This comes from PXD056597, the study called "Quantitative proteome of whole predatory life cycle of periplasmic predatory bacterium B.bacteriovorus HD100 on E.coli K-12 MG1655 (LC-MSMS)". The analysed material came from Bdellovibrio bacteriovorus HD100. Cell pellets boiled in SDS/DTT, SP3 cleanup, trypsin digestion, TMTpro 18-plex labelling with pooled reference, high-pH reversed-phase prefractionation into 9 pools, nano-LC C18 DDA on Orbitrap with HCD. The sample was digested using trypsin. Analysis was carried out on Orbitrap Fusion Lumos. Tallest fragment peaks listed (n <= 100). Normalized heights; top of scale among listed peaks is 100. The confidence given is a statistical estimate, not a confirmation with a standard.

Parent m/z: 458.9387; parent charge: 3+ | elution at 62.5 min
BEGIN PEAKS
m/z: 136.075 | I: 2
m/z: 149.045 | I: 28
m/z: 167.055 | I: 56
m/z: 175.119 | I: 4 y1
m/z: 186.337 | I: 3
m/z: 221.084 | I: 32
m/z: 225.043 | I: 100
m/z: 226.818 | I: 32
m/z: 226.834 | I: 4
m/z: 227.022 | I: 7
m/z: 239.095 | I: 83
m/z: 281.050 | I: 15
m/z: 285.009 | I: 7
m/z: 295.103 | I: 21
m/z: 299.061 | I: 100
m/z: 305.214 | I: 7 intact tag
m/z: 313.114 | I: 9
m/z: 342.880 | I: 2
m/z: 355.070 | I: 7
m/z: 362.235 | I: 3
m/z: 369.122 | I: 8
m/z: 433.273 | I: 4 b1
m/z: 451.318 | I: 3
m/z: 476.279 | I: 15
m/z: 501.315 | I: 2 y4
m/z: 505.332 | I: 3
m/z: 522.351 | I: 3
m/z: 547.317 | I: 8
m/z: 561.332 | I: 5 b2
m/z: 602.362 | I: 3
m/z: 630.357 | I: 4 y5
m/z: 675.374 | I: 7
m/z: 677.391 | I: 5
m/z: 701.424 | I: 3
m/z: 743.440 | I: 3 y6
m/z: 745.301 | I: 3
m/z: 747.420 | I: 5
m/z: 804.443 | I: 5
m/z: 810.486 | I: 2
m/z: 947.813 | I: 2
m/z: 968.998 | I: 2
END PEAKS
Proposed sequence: [+304.2071]-QQALENLVR [90%]
Theoretical neutral mass: 1373.7952 Da
Precursor error: -0.6 ppm
Bond coverage: 6 of 8
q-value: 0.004
Protein's organism: Bdellovibrio bacteriovorus
Precursor neutral mass: 1373.794 Da
Order taken from the database: N6-V8